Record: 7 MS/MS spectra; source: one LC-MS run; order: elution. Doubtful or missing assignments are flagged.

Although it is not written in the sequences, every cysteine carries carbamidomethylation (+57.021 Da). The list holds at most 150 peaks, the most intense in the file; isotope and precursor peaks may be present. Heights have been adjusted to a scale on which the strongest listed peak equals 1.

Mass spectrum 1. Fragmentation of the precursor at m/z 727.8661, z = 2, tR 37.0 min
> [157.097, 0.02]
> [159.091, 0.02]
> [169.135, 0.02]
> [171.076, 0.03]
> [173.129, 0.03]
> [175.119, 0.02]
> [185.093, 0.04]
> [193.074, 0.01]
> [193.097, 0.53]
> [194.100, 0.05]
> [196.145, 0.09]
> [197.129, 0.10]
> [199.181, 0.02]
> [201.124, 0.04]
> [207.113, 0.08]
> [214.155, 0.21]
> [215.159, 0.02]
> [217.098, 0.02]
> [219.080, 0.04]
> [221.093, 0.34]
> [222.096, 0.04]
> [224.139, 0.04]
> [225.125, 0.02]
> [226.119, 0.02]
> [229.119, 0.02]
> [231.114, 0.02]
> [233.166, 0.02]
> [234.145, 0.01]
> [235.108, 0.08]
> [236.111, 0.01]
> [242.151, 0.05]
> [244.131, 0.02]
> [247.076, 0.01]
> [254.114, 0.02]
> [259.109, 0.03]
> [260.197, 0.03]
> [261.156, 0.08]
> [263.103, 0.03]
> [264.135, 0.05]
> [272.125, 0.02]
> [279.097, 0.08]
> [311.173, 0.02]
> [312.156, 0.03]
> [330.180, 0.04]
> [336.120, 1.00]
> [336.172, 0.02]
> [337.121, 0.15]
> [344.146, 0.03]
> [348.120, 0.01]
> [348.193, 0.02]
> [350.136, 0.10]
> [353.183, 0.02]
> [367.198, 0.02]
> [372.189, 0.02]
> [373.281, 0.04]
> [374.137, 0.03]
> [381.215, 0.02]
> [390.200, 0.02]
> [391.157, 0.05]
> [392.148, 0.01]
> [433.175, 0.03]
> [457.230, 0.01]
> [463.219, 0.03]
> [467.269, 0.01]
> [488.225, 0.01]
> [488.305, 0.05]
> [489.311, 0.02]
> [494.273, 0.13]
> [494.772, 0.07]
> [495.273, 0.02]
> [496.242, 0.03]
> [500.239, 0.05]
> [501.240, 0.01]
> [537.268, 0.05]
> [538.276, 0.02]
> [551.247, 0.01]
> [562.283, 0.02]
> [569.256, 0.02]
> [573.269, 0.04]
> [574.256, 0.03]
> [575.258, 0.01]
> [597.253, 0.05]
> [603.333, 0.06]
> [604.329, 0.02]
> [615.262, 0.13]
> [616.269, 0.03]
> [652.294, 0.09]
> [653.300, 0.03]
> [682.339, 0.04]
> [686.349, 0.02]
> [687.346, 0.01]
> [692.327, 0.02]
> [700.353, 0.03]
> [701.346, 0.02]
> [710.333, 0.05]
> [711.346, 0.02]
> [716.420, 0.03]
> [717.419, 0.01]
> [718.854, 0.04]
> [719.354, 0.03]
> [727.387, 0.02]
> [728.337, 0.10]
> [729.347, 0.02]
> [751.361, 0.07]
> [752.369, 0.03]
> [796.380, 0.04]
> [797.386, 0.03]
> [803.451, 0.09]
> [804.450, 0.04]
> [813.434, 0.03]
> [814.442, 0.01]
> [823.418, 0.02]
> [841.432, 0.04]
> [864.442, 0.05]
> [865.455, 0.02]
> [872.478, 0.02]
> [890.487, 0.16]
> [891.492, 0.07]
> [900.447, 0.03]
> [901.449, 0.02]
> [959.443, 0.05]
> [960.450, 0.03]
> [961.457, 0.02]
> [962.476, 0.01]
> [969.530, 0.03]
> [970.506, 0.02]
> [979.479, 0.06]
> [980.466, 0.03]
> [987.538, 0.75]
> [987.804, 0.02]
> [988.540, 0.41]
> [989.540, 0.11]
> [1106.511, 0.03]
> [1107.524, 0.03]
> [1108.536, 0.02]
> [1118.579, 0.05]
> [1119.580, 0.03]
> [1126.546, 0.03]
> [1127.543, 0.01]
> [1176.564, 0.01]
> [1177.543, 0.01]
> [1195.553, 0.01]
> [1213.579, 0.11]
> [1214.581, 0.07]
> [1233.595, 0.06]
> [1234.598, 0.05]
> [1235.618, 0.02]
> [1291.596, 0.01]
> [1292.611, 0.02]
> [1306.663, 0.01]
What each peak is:
| m/z | ion |
|---|---|
| 261.156 | y2+ |
| 390.200 | y3+ |
| 537.268 | y4+ |
| 652.294 | y5+ |
| 751.361 | y6+ |
| 864.442 | y7+ |
| 979.479 | y8+ |
| 1126.546 | y9+ |
| 1213.579 | y10+ |
| 242.151 | b2+ |
| 244.131 | y2-NH3+ |
| 372.189 | y3-H2O+ |
| 1195.553 | y10-H2O+ |
| 224.139 | b2-H2O+ |
| 225.125 | b2-NH3+ |
| 311.173 | b3-H2O+ |
| 312.156 | b3-NH3+ |
| 573.269 | b5-H2O+ |
| 574.256 | b5-NH3+ |
| 686.349 | b6-H2O+ |
| 900.447 | b8-H2O+ |
| 1176.564 | b10-H2O+ |
| 1177.543 | b10-NH3+ |
| 1291.596 | b11-NH3+ |
| 214.155 | a2+ |
| 718.854 | p-H2O++ |
| 215.159 | a2+ M+1 |
| 538.276 | y4+ M+1 |
| 575.258 | b5-NH3+ M+1 |
| 653.300 | y5+ M+1 |
| 687.346 | b6-H2O+ M+1 |
| 719.354 | p-H2O++ M+1 |
| 752.369 | y6+ M+1 |
| 901.449 | b8-H2O+ M+1 |
| 1127.543 | y9+ M+1 |
| 1214.581 | y10+ M+1 |
| 1292.611 | b11-NH3+ M+1 |
Likeliest peptide: QISFDLVDFENK (prob. 99%)
Theoretical neutral mass: 1453.7089 Da

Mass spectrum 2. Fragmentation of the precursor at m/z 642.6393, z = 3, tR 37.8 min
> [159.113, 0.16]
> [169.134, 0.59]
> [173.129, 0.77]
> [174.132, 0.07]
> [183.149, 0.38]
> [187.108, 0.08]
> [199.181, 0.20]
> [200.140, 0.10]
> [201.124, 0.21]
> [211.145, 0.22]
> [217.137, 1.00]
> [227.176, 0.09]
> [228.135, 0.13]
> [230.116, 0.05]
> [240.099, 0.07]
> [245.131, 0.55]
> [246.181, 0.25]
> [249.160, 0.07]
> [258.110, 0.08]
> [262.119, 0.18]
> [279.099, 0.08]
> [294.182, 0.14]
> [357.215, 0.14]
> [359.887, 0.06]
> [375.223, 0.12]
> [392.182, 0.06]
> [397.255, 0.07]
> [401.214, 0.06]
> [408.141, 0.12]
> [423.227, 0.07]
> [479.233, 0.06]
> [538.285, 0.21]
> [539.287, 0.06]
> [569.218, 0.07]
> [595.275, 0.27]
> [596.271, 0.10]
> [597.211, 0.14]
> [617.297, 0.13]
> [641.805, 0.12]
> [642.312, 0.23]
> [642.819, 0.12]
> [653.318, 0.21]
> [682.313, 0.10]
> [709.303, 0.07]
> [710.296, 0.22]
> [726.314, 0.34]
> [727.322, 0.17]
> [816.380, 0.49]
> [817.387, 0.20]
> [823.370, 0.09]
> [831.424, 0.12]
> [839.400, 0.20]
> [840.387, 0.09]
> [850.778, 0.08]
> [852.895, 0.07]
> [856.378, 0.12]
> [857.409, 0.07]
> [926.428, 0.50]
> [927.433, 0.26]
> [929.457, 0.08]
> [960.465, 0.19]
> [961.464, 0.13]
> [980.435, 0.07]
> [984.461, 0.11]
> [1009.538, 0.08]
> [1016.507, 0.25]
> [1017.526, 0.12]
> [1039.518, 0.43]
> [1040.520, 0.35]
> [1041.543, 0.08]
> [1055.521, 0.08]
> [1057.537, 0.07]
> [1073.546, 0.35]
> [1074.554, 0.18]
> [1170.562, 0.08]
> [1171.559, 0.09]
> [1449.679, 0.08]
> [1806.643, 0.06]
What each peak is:
| m/z | ion |
|---|---|
| 246.181 | y2+ |
| 375.223 | y3+ |
| 538.285 | y4+ |
| 653.318 | y5+ |
| 816.380 | y6+ |
| 929.457 | y7+ |
| 1016.507 | y8+ |
| 187.108 | b2+ |
| 597.211 | b5+ |
| 710.296 | b6+ |
| 823.370 | b7+ |
| 357.215 | y3-H2O+ |
| 159.113 | a2+ |
| 569.218 | a5+ |
| 392.182 | internal-IYD |
| 408.141 | internal-DYE |
| 539.287 | y4+ M+1 |
| 817.387 | y6+ M+1 |
Likeliest peptide: VSEQELLSSIYDYEVK with an aluminium ion in place of three protons (+23.958 Da) (unlocalised) (prob. 90%)

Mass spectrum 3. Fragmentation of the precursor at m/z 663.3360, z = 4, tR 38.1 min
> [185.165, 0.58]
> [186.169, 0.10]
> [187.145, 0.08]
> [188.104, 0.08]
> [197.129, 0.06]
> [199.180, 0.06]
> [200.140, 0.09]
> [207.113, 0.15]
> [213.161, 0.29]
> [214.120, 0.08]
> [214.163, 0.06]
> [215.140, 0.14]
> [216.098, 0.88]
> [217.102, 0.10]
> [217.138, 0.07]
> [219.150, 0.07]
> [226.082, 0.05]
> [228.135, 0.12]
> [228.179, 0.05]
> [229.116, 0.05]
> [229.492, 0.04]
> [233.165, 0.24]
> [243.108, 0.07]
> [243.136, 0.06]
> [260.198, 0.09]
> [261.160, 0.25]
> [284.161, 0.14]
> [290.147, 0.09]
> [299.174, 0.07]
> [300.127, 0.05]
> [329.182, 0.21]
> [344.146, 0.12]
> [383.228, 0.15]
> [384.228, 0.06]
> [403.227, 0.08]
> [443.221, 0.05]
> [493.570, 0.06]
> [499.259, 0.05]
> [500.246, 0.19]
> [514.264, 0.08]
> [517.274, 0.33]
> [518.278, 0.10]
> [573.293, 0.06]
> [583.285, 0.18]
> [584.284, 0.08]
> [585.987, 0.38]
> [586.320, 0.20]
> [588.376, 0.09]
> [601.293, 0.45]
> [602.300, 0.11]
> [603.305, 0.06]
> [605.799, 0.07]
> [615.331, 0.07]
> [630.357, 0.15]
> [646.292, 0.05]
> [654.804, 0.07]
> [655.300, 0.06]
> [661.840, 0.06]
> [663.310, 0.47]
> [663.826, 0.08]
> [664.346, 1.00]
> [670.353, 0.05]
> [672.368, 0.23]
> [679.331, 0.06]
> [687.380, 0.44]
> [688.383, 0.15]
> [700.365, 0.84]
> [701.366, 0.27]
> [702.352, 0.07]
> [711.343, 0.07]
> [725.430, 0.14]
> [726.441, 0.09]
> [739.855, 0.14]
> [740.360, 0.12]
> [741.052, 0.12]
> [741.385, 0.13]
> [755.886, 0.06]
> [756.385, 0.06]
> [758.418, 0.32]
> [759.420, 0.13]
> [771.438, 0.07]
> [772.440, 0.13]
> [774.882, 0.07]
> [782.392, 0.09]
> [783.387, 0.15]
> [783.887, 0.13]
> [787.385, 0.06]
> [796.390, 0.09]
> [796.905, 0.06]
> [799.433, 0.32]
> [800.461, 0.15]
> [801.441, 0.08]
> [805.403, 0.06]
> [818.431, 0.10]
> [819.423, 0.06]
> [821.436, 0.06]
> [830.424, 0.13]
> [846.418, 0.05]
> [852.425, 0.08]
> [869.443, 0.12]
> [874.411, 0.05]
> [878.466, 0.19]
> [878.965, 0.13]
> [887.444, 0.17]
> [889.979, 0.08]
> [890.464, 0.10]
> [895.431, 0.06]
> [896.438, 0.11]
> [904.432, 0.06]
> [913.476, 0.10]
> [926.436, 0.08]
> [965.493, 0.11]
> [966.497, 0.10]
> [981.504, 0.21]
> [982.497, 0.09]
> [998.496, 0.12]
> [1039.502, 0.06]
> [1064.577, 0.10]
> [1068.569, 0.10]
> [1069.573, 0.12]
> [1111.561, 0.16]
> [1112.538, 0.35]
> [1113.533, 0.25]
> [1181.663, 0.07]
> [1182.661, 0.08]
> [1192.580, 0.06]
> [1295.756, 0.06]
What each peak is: none
Likeliest peptide: no reliable match

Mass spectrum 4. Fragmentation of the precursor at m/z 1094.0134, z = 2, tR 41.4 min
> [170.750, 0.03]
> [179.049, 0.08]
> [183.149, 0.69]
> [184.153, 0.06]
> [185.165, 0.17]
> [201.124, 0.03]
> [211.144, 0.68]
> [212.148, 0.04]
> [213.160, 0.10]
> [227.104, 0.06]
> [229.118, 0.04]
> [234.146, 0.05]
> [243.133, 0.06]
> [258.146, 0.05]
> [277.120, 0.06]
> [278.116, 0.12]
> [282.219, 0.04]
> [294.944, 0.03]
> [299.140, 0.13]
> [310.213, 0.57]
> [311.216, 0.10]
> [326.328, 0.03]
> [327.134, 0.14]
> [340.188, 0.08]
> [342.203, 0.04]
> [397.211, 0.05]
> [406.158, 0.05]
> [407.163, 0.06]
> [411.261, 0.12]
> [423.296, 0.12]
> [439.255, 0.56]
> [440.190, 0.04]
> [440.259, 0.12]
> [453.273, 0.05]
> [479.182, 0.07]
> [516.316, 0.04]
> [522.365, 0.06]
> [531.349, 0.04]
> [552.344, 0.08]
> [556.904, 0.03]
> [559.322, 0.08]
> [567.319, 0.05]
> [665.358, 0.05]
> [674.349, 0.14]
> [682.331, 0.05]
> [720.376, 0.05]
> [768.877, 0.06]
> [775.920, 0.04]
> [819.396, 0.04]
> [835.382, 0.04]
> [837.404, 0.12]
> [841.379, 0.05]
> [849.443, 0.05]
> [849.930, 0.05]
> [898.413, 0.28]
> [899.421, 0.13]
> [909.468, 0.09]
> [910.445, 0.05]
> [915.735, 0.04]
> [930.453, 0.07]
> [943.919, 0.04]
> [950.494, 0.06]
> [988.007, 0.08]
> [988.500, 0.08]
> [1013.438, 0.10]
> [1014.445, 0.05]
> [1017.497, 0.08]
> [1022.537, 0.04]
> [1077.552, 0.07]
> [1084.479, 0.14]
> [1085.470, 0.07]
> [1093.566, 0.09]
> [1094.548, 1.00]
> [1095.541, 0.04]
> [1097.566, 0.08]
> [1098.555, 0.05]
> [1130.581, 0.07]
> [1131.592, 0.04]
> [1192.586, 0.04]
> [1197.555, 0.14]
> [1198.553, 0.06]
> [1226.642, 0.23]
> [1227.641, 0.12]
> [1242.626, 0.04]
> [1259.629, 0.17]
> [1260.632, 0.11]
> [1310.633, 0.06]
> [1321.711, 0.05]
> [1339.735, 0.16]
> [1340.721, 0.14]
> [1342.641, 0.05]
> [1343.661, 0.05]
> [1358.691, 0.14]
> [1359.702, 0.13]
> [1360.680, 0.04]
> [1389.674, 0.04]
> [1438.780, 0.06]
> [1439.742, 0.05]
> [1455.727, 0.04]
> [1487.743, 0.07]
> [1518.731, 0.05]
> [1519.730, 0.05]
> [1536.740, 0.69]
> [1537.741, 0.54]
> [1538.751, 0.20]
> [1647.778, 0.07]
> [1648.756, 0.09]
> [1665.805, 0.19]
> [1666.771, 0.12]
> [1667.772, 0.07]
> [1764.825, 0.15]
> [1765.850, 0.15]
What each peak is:
| m/z | ion |
|---|---|
| 559.322 | y5+ |
| 674.349 | y6+ |
| 837.404 | y7+ |
| 950.494 | y8+ |
| 1097.566 | y9+ |
| 1342.641 | y11+ |
| 1455.727 | y12+ |
| 327.134 | b2+ |
| 258.146 | y2-NH3+ |
| 299.140 | a2+ |
Likeliest peptide: YYFEELNMFIYN[+0.9840]GNIQK (prob. 90%)
Theoretical neutral mass: 2186.0030 Da

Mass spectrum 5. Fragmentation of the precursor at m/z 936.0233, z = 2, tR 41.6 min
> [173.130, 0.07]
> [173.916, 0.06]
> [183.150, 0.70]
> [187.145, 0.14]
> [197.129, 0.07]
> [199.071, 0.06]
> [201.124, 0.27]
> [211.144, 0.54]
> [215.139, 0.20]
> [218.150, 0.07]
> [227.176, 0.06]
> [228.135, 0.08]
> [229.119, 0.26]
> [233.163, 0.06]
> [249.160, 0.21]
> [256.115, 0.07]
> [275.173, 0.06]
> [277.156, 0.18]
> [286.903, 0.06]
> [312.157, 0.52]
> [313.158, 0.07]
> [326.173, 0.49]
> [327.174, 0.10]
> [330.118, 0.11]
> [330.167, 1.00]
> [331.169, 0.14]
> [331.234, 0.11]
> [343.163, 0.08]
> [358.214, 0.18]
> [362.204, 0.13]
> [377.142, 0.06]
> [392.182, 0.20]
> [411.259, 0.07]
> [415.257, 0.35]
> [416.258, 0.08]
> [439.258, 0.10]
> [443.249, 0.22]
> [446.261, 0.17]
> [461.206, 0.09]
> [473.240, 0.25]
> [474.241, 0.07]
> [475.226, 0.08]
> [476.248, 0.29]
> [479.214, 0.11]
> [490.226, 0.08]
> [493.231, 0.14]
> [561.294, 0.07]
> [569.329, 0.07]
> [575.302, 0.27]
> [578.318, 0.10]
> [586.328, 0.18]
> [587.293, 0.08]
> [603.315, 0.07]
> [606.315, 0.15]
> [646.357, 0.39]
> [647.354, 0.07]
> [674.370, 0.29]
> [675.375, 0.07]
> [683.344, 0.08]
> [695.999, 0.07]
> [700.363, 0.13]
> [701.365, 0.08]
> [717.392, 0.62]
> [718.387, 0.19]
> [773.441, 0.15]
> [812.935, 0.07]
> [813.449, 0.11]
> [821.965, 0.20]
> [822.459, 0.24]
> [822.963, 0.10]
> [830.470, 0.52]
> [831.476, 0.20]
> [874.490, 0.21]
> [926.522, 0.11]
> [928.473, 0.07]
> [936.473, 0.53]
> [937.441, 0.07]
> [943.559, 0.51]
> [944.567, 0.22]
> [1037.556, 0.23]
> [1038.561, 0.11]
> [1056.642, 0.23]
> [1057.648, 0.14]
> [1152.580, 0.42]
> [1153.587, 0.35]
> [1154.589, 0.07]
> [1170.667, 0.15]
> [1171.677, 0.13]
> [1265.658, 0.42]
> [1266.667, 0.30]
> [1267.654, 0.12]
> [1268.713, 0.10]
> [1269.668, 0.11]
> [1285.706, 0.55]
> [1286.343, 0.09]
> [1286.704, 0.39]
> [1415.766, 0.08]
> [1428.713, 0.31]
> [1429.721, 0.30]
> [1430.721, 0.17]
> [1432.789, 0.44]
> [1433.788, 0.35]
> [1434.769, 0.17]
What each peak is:
| m/z | ion |
|---|---|
| 275.173 | y2+ |
| 362.204 | y3+ |
| 476.248 | y4+ |
| 646.357 | y6+ |
| 717.392 | y7+ |
| 830.470 | y8+ |
| 943.559 | y9+ |
| 1056.642 | y10+ |
| 1285.706 | y12+ |
| 1432.789 | y13+ |
| 773.441 | y14++ |
| 821.965 | y15++ |
| 229.119 | b2+ |
| 326.173 | b3+ |
| 439.258 | b4+ |
| 586.328 | b5+ |
| 700.363 | b6+ |
| 928.473 | b8+ |
| 813.449 | y8-NH3+ |
| 926.522 | y9-NH3+ |
| 1415.766 | y13-NH3+ |
| 683.344 | b6-NH3+ |
| 201.124 | a2+ |
| 411.259 | a4+ |
| 343.163 | internal-NN[+0.9840]I |
| 358.214 | internal-PLF |
| 473.240 | internal-DPLF |
| 327.174 | b3+ M+1 |
| 474.241 | internal-DPLF M+1 |
| 647.354 | y6+ M+1 |
| 701.365 | b6+ M+1 |
| 822.459 | y15++ M+1 |
| 822.963 | y15++ M+2 |
| 831.476 | y8+ M+1 |
| 944.567 | y9+ M+1 |
| 1057.648 | y10+ M+1 |
| 1286.704 | y12+ M+1 |
| 1433.788 | y13+ M+1 |
Likeliest peptide: IDPLFNN[+0.9840]IIIAGINSQK (prob. 65%); or IDPLFN[+0.9840]NIIIAGINSQK (prob. 35%)

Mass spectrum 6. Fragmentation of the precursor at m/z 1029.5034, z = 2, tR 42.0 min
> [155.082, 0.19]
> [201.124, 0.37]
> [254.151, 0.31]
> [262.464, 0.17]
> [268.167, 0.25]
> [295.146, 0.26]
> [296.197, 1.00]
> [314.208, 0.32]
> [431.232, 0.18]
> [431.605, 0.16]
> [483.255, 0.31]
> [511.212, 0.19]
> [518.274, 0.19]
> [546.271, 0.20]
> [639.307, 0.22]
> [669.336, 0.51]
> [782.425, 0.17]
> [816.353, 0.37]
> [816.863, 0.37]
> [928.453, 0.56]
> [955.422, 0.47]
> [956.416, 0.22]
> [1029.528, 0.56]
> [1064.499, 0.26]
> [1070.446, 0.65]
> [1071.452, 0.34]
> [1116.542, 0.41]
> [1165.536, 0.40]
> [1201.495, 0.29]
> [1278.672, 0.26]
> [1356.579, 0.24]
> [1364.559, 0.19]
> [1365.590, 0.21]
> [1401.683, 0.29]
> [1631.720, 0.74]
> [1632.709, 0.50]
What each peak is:
| m/z | ion |
|---|---|
| 639.307 | y5+ |
| 955.422 | y8+ |
| 1070.446 | y9+ |
| 1201.495 | y10+ |
| 1364.559 | y11+ |
| 1631.720 | y14+ |
| 816.353 | y14++ |
| 201.124 | b2+ |
| 314.208 | b3+ |
| 296.197 | b3-H2O+ |
| 1401.683 | b13-H2O+ |
| 155.082 | internal-PG |
| 268.167 | internal-LPG |
| 431.232 | internal-PGIY |
| 1071.452 | y9+ M+1 |
Likeliest peptide: ISLLPGIYMN[+0.9840]GCVTFDEK (prob. 90%)
Theoretical neutral mass: 2056.9850 Da

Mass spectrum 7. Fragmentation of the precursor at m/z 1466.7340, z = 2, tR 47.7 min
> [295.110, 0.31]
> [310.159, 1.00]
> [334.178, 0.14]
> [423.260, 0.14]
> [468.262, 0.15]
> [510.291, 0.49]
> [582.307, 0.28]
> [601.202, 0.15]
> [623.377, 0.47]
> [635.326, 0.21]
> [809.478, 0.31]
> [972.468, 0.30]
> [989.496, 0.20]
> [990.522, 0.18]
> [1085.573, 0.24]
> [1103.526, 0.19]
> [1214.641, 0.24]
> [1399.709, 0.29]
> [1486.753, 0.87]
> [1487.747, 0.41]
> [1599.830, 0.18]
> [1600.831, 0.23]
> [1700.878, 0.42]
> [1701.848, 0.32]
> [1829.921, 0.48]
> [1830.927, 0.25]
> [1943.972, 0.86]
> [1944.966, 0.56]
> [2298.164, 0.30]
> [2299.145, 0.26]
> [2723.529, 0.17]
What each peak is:
| m/z | ion |
|---|---|
| 423.260 | y3+ |
| 510.291 | y4+ |
| 623.377 | y5+ |
| 809.478 | y7+ |
| 1085.573 | y9+ |
| 1214.641 | y10+ |
| 1399.709 | y12+ |
| 1486.753 | y13+ |
| 1599.830 | y14+ |
| 1700.878 | y15+ |
| 1829.921 | y16+ |
| 1943.972 | y17+ |
| 972.468 | y17++ |
| 2298.164 | y18+ |
| 295.110 | b2+ |
| 635.326 | b5+ |
| 989.496 | b6+ |
| 1103.526 | b7+ |
| 468.262 | internal-LK[+226.0776] |
| 582.307 | internal-NLK[+226.0776] |
| 1487.747 | y13+ M+1 |
| 1600.831 | y14+ M+1 |
| 1830.927 | y16+ M+1 |
| 1944.966 | y17+ M+1 |
Likeliest peptide: YMINLK[+226.0776]NETLSNAEFESVLSYLK (prob. 90%)
Theoretical neutral mass: 2931.4398 Da

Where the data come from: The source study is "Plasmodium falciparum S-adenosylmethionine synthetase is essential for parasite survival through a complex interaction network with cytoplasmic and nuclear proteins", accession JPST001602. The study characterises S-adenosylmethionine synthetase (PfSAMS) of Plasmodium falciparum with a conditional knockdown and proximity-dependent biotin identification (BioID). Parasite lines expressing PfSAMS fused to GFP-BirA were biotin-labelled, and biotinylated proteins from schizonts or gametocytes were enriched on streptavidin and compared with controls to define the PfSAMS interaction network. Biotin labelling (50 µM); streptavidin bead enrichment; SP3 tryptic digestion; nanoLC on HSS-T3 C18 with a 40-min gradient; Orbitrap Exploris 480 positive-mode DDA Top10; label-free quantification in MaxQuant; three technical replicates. Enzymatic digestion was performed using trypsin. Fragmentation mode: HCD.